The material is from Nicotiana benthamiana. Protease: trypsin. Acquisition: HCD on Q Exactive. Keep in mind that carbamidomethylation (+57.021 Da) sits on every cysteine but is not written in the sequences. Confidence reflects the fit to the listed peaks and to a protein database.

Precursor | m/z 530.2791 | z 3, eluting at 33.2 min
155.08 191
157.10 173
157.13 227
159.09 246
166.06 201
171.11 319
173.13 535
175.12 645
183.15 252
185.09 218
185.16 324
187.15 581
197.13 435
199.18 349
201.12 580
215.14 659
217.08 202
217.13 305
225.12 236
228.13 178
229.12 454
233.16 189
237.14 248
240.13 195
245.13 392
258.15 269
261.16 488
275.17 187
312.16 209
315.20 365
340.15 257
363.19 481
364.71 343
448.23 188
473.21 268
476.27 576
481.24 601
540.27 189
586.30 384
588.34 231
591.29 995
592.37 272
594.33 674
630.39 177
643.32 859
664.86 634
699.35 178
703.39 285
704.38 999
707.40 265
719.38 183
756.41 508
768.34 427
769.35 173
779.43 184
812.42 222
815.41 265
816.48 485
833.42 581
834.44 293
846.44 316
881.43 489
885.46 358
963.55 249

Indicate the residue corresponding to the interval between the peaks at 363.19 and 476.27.
The gap equals 113.08 and corresponds to leucine or isoleucine (L/I), which has a residue mass of 113.08.

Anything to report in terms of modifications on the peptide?
No reportable modification.

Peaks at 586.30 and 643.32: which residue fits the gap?
Subtraction gives 57.02, which matches the residue mass of glycine (G) (57.02).

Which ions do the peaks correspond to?
363.19 is y(3) +SEK, 476.27 is y(4) +L, 591.29 is y(5) +D, 704.38 is y(6) +L, 833.42 is y(7) +E, 594.33 is y(11)(2+), 473.21 is b(4), 586.30 is b(5) +L, 643.32 is b(6) +G, 756.41 is b(7) +L, 885.46 is b(8) +E, 258.15 is y(2)-H2O, 815.41 is y(7)-H2O

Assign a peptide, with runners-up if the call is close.
1. YTHALGLELDLSEK (0.99)

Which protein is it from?
Glutaredoxin-dependent peroxiredoxin (LOC104248375, A0A1U7YW03, Nicotiana sylvestris), residues 108 to 121 (not unique: other genes encoding it, 5).

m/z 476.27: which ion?
At m/z 476.27: y(4), corresponding to the last 4 residues (LSEK), charge 1+.

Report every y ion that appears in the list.
y3, y4, y5, y6, y7 and y11.

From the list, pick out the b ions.
b4, b5, b6, b7 and b8.